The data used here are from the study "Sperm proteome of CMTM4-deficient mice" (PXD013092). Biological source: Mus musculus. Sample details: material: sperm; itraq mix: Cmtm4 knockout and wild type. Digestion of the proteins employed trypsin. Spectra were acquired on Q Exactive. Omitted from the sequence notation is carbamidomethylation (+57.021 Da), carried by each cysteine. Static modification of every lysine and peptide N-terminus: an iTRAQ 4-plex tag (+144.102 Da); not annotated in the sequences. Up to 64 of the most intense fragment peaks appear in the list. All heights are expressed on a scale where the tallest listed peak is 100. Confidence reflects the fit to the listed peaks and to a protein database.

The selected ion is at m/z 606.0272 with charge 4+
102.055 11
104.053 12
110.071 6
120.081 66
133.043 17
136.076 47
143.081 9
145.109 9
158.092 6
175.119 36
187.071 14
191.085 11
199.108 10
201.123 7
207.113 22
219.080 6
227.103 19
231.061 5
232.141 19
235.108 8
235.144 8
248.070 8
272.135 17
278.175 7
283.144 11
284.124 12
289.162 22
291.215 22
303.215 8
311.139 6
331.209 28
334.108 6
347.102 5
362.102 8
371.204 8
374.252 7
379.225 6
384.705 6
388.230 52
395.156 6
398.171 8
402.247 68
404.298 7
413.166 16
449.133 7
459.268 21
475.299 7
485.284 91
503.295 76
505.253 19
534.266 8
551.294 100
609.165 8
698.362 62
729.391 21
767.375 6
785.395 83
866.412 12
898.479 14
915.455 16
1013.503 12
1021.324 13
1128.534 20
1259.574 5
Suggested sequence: SVATPEGECSMDDLSFYVNR
Certainty: very high
Mods: only the fixed ones | Chemical formula: C99[13C]3H157N26[15N]O37S2 | Calculated mass: 2420.0746 Da | Error: +2.1 ppm | Share of listed intensity explained: 88% | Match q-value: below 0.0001 | From protein: A-kinase anchor protein 4 (Akap4, Q60662) | Protein positions: 204-223 | Species: Mus musculus | Precursor neutral mass: 2420.080 Da
Fragment assignments:
175.119 → y1 +R
289.162 → y2 +N
388.230 → y3 +V
551.294 → y4 +Y
698.362 → y5 +F
785.395 → y6 +S
898.479 → y7 +L
1013.503 → y8 +D
1128.534 → y9 +D
1259.574 → y10 +M
232.141 → b1 +S
331.209 → b2 +V
402.247 → b3 +A
503.295 → b4 +T
729.391 → b6 +PE
915.455 → b8 +GE
158.092 → y1-NH3
272.135 → y2-NH3
371.204 → y3-NH3
534.266 → y4-NH3
485.284 → b4-H2O
303.215 → a2
374.252 → a3
475.299 → a4
187.071 → int EG
191.085 → int SM-CO
199.108 → int TP
201.123 → int LS
207.113 → int SF-CO
219.080 → int SM
227.103 → int PE
231.061 → int DD
235.108 → int SF
248.070 → int CS
283.144 → int FY-CO
284.124 → int PEG
311.139 → int FY
334.108 → int SMD
347.102 → int GEC
362.102 → int MDD
398.171 → int SFY
413.166 → int PEGE
449.133 → int SMDD
102.055 → imm(E)
104.053 → imm(M)
120.081 → imm(F)
133.043 → imm(C(cam))
136.076 → imm(Y)
145.109 → cleaved tag